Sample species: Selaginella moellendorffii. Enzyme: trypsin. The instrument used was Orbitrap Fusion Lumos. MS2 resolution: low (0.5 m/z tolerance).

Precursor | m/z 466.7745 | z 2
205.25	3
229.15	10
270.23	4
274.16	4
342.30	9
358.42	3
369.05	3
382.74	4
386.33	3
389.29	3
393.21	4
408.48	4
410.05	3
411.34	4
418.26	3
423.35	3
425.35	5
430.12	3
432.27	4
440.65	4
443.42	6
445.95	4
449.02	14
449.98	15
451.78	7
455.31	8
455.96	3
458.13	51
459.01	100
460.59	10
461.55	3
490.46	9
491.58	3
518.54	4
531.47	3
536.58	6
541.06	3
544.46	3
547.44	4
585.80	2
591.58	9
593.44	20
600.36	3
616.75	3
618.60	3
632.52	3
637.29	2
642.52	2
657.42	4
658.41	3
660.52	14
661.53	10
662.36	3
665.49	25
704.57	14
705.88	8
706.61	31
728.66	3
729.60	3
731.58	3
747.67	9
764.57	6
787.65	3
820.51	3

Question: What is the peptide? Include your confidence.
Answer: IDLTTLTR
Confidence: 99%

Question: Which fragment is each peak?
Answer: 229.15 [b(2)]; 342.30 [b(3)]; 389.29 [y(3)]; 425.35 [b(4)-H2O]; 443.42 [b(4)]; 458.13 [p-H2O(2+)]; 490.46 [y(4)]; 491.58 [y(4) M+1]; 544.46 [b(5)]; 591.58 [y(5)]; 657.42 [b(6)]; 704.57 [y(6)]